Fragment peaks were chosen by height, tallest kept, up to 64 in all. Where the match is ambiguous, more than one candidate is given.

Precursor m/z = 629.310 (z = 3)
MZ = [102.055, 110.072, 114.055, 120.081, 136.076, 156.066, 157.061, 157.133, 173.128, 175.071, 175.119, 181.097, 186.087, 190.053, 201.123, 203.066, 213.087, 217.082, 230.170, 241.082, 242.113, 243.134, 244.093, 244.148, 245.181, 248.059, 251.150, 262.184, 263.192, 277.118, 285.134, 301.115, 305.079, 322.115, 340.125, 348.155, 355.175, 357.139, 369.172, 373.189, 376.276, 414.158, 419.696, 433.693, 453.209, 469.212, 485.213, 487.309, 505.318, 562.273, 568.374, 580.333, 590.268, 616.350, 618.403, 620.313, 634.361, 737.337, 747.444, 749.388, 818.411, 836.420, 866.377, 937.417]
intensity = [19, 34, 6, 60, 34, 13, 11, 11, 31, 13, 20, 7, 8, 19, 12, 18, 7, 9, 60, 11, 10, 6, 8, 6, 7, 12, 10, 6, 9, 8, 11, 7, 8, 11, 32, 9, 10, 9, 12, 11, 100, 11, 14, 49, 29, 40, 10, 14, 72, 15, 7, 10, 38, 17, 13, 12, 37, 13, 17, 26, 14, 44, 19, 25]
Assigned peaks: 102.055 = imm(E), 110.072 = imm(H), 120.081 = imm(F), 173.128 = int IS-CO, 175.071 = a2, 201.123 = int IS, 203.066 = b2, 230.170 = whole tag, 251.150 = int HL, 277.118 = int FE, 285.134 = int HF, 322.115 = b3-H2O, 340.125 = b3, 348.155 = int FEA, 369.172 = b6^2+, 376.276 = y1, 433.693 = b7^2+, 453.209 = b4, 469.212 = b8^2+, 485.213 = int HFEA, 487.309 = y2-H2O, 505.318 = y2, 562.273 = a5, 590.268 = b5, 616.350 = y3-H2O, 634.361 = y3, 737.337 = b6, 749.388 = y4, 818.411 = y5-H2O, 836.420 = y5, 866.377 = b7, 937.417 = b8
Best match: DSHLHFEAISDEEK[+229.1629]
Estimated confidence: 99%
Also possible: none found
Modified residues: a TMT 6/10/11-plex tag on K14; Molecular formula: C79[13C]4H125N20[15N]O29; Matched intensity: 72%; Source protein: DNA primase large subunit (Prim2, P33610); Location: 146-159

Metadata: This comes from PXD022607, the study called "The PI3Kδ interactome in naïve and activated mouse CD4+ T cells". The sample is from Mus musculus. Recorded for this sample: material: CD4+ T cell blasts; extract: streptavidin affinity purification; mixed: p110δ-AviTag vs control pull-down, unstimulated vs TCR-stimulated. Cleavage enzyme: trypsin. How were the spectra acquired? On Q Exactive Plus, using HCD.